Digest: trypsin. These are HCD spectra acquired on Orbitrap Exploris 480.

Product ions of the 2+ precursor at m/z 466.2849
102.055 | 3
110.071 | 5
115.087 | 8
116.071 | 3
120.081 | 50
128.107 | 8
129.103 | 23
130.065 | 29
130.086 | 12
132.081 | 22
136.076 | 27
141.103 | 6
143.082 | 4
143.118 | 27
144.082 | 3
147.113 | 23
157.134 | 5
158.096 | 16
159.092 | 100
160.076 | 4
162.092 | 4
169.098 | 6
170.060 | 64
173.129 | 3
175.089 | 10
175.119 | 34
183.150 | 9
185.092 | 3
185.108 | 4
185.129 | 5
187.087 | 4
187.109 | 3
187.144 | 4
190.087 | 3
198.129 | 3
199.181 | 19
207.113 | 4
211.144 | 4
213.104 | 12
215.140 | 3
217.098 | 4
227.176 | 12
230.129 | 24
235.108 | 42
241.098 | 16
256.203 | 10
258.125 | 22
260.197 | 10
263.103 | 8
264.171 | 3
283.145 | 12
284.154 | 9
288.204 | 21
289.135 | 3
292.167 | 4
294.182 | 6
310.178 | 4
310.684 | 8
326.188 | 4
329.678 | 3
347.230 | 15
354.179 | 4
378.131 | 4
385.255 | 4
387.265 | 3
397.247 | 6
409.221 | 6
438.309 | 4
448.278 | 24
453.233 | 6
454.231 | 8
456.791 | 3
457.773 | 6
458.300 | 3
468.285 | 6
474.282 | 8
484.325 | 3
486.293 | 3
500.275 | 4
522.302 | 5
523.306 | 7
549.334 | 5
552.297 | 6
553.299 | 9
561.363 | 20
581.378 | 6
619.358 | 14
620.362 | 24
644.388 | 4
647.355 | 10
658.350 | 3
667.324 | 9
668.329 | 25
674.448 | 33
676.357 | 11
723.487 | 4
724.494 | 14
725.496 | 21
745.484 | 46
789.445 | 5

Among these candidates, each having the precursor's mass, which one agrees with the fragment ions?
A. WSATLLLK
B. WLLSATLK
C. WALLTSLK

C, that is, WALLTSLK. Matching the b and y ions to the spectrum gives 3 for A, 3 for B and 8 for C.

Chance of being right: 99%
Annotated peaks: y1 = 147.113; y2 = 260.197; y3 = 347.230; y4 = 448.278; y5 = 561.363; y6 = 674.448; y7 = 745.484; b2 = 258.125; y1-H2O = 129.103; y1-NH3 = 130.086; a2 = 230.129; precursor-NH3(2+) = 457.773; immonium W = 159.092